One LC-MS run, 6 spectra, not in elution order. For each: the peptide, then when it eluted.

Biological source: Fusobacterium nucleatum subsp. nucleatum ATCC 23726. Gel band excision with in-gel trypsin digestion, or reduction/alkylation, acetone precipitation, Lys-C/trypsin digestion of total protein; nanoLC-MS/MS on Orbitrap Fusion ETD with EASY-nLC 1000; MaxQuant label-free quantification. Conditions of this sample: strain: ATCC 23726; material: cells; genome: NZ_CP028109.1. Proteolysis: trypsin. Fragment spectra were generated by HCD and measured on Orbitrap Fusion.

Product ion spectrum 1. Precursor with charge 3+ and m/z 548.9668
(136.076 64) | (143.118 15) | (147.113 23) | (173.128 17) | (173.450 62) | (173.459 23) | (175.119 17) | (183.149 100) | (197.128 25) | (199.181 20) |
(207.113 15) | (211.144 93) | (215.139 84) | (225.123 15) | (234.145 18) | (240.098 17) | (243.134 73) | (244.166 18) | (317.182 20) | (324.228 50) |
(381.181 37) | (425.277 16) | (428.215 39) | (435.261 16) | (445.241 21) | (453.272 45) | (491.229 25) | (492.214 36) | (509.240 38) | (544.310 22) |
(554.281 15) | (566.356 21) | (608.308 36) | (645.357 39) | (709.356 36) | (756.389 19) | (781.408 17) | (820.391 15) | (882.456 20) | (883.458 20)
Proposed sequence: ELLPLLEQTVQM[Oxidation]SK
Certainty: firm
Peak assignments:
- 147.113: y1 +K
- 234.145: y2 +S
- 381.181: y3 +M[Oxidation]
- 509.240: y4 +Q
- 608.308: y5 +V
- 709.356: y6 +T
- 243.134: b2 +EL
- 453.272: b4 +LP
- 566.356: b5 +L
- 317.182: y3-CH4SO
- 445.241: y4-CH4SO
- 491.229: y4-H2O
- 492.214: y4-NH3
- 544.310: y5-CH4SO
- 645.357: y6-CH4SO
- 820.391: y7-NH3
- 225.123: b2-H2O
- 435.261: b4-H2O
- 215.139: a2
- 425.277: a4
- 324.228: int. LLP
Retention time: 108.2 min

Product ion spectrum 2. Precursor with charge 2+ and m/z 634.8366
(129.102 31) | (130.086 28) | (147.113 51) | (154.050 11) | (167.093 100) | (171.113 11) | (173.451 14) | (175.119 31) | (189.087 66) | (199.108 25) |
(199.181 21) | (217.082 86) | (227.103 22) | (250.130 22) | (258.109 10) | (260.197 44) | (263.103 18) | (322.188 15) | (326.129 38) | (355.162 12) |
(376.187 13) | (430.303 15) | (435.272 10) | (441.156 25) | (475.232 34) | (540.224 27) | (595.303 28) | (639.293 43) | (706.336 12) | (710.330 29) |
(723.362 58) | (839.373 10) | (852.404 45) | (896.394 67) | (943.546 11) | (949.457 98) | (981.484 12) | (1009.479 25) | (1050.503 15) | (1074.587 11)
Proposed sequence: H[Carbamidomethyl]MDVVAEGIIK
Certainty: good
Peak assignments:
- 147.113: y1 +K
- 260.197: y2 +I
- 430.303: y4 +GI
- 943.546: y9
- 1074.587: y10 +M
- 326.129: b2 +H[Carbamidomethyl]M
- 441.156: b3 +D
- 540.224: b4 +V
- 639.293: b5 +V
- 710.330: b6 +A
- 839.373: b7 +E
- 896.394: b8 +G
- 1009.479: b9 +I
- 129.102: y1-H2O
- 130.086: y1-NH3
- 167.093: a1
- 981.484: a9
- 171.113: int. VA
- 258.109: int. AEG
Retention time: 69.4 min

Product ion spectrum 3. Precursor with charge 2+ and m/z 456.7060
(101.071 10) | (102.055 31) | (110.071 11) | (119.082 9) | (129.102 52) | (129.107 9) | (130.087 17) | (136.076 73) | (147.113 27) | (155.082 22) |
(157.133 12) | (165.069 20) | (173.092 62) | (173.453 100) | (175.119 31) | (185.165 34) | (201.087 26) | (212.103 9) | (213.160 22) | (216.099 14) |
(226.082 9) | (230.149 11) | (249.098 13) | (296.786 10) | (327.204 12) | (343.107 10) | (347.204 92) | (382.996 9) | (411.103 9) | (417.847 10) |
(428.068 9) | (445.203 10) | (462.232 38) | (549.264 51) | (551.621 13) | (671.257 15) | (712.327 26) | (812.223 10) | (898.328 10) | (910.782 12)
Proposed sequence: AEYSN[Deamidated]TAR
Certainty: firm
Peak assignments:
- 175.119: y1 +R
- 347.204: y3 +TA
- 462.232: y4 +N[Deamidated]
- 549.264: y5 +S
- 712.327: y6 +Y
- 201.087: b2 +AE
- 445.203: y4-NH3
- 173.092: a2
- 102.055: immonium E
- 136.076: immonium Y
Retention time: 24.8 min

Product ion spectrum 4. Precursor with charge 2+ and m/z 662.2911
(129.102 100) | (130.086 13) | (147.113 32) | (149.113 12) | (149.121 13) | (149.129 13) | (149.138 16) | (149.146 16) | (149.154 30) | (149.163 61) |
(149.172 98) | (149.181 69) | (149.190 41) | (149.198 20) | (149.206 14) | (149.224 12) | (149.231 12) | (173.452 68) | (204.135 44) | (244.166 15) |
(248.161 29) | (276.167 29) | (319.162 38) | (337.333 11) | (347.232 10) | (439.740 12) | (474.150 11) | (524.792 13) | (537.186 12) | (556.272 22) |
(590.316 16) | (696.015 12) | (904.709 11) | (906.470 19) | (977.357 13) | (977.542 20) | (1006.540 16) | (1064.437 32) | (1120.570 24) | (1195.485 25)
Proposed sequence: KMN[Deamidated]EDDNEVTK
Certainty: good
Peak assignments:
- 147.113: y1 +K
- 248.161: y2 +T
- 347.232: y3 +V
- 590.316: y5 +NE
- 1064.437: y9
- 1195.485: y10 +M
- 977.357: b8
- 129.102: y1-H2O
- 130.086: y1-NH3
Retention time: 26.2 min

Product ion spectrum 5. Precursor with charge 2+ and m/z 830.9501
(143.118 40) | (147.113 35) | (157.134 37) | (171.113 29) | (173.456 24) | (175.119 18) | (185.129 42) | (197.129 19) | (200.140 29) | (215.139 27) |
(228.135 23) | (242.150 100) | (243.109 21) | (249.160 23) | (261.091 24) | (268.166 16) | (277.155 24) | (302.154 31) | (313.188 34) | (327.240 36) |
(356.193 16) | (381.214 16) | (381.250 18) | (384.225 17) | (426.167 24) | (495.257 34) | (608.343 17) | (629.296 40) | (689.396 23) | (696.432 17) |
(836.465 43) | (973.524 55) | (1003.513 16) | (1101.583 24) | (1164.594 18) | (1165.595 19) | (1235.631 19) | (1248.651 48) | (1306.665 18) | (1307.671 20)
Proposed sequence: ALGIAAGALDEAINYAK
Certainty: firm
Peak assignments:
- 147.113: y1 +K
- 381.214: y3 +YA
- 495.257: y4 +N
- 608.343: y5 +I
- 1164.594: y11
- 1235.631: y12 +A
- 1306.665: y13 +A
- 185.129: b2 +AL
- 242.150: b3 +G
- 200.140: y2-H2O
- 157.134: a2
- 313.188: int. GIAA
- 1165.595: y11 M+1
- 1307.671: y13 M+1
Retention time: 108.2 min

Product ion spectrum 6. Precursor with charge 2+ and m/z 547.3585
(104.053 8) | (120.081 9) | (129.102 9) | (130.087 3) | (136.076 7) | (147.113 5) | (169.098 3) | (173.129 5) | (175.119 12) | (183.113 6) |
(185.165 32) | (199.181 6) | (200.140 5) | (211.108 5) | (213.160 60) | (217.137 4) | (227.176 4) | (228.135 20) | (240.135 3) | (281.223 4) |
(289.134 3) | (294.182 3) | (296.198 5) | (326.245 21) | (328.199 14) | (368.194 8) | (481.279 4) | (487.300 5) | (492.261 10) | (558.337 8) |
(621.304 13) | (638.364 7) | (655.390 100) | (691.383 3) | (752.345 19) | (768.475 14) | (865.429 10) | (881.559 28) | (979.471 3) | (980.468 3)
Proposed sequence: LVLLPAAQIR
Certainty: firm
Peak assignments:
- 175.119: y1 +R
- 487.300: y4 +AQI
- 558.337: y5 +A
- 655.390: y6 +P
- 328.199: y6++
- 768.475: y7 +L
- 881.559: y8 +L
- 213.160: b2 +LV
- 326.245: b3 +L
- 638.364: y6-NH3
- 185.165: a2
- 169.098: int. PA
- 199.181: int. LL-CO
- 227.176: int. LL
- 240.135: int. PAA
- 368.194: int. PAAQ
- 481.279: int. PAAQI
Retention time: 91.4 min